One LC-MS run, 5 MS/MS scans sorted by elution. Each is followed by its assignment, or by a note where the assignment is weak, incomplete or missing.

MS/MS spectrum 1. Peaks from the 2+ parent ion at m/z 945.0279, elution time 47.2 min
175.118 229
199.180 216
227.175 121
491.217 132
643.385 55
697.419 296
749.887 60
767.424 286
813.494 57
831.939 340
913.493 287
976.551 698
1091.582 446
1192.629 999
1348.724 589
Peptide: IIEGKGVTN[Deamidated]YAVGLAVQR
Probability: 99%
Also possible: none in contention
Formula: C84H141N23O26
Theoretical neutral mass: 1888.0418 Da
Mass error: -0.3 ppm
Intensity explained: 96%
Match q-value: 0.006
Order not fixed by the main ion series: G4-K5, G6-V7, A11-V12, G13-Q17
What each peak is:
175.118 229 y1
199.180 216 a2
227.175 121 b2
491.217 132 ?
643.385 55 y6
697.419 296 b7
749.887 60 ?
767.424 286 y15++
813.494 57 y8
831.939 340 y16++
913.493 287 b9
976.551 698 y9
1091.582 446 y10
1192.629 999 y11
1348.724 589 y13

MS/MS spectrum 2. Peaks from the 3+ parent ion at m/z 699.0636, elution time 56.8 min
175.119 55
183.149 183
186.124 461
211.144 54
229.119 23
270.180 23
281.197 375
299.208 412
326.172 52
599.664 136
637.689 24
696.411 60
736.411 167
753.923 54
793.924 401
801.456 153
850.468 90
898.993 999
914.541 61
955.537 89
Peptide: GKLPLN[Deamidated]SEVEILGIREAQK
Probability: 90%
Also possible: none in contention
Formula: C92H159N25O30
Theoretical neutral mass: 2094.1685 Da
Mass error: +0.2 ppm
Intensity explained: 94%
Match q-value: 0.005
Order not fixed by the main ion series: G1-K2, S7-I11, G13-K19
What each peak is:
175.119 55 ?
183.149 183 int(LP-CO)
186.124 461 b2
211.144 54 int(LP)
229.119 23 int(LN[Deamidated])
270.180 23 ?
281.197 375 b3-H2O
299.208 412 b3
326.172 52 int(PLN[Deamidated])
599.664 136 y16+++
637.689 24 ?
696.411 60 ?
736.411 167 y13++
753.923 54 ?
793.924 401 y14++
801.456 153 y7
850.468 90 y15++
898.993 999 y16++
914.541 61 y8
955.537 89 y17++

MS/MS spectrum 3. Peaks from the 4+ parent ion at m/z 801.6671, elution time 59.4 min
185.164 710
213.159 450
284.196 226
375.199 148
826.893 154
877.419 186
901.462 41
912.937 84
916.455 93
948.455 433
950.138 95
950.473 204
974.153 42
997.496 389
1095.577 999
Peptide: VIAATGLDVEPEELDRRAGDPPQLIGDAER via the M+1 peak
Probability: 60%
Also possible: something else (40%)
What each peak is:
185.164 710 a2
213.159 450 b2
284.196 226 b3
375.199 148 y3
826.893 154 ?
877.419 186 ?
901.462 41 ?
912.937 84 ?
916.455 93 y25+++
948.455 433 ?
950.138 95 y26+++
950.473 204 y26+++ iso1
974.153 42 ?
997.496 389 y28+++
1095.577 999 y10

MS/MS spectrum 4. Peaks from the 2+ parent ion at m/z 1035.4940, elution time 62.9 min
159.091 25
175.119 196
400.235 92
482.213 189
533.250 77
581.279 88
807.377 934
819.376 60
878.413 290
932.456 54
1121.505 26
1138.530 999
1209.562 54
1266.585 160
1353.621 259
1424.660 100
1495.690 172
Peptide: IAGWFAASGAPYAPEM[Oxidation]CRR
Probability: 98%
Also possible: none in contention
Formula: C92H136N26O25S2
Theoretical neutral mass: 2068.9611 Da
Mass error: +5.9 ppm
Intensity explained: 89%
Order not fixed by the main ion series: I1-F5, P11-Y12, P14-E15, M16-R18
What each peak is:
159.091 25 immonium W
175.119 196 y1
400.235 92 ?
482.213 189 ?
533.250 77 ?
581.279 88 y4
807.377 934 y6
819.376 60 ?
878.413 290 y7
932.456 54 b10
1121.505 26 y9-NH3
1138.530 999 y9
1209.562 54 y10
1266.585 160 y11
1353.621 259 y12
1424.660 100 y13
1495.690 172 y14

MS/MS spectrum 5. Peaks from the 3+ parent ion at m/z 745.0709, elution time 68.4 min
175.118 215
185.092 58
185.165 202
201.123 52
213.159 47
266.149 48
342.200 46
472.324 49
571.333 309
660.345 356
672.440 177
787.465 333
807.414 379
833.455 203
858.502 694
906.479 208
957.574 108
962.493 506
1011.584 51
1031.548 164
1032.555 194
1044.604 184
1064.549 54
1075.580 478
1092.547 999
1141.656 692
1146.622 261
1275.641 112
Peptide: RFQQ[Deamidated]VFVGEPSVADTVAILR
Probability: 50%
Also possible: RFQ[Deamidated]QVFVGEPSVADTVAILR (45%)
What each peak is for the leading candidate:
175.118 215 y1
185.092 58 int(PS)
185.165 202 ?
201.123 52 int(TV)
213.159 47 ?
266.149 48 ?
342.200 46 ?
472.324 49 y4
571.333 309 y11++
660.345 356 b5
672.440 177 y6
787.465 333 y7
807.414 379 b6
833.455 203 ?
858.502 694 y8
906.479 208 b7
957.574 108 y9
962.493 506 ?
1011.584 51 ?
1031.548 164 ?
1032.555 194 ?
1044.604 184 y10
1064.549 54 a9
1075.580 478 ?
1092.547 999 b9
1141.656 692 y11
1146.622 261 ?
1275.641 112 ?

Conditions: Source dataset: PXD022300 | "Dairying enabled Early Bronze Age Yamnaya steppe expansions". Recorded for this sample: organism: Homo sapiens; material: dental calculus (ancient). Protease for the digest: trypsin. Acquisition instrument: Q Exactive HF.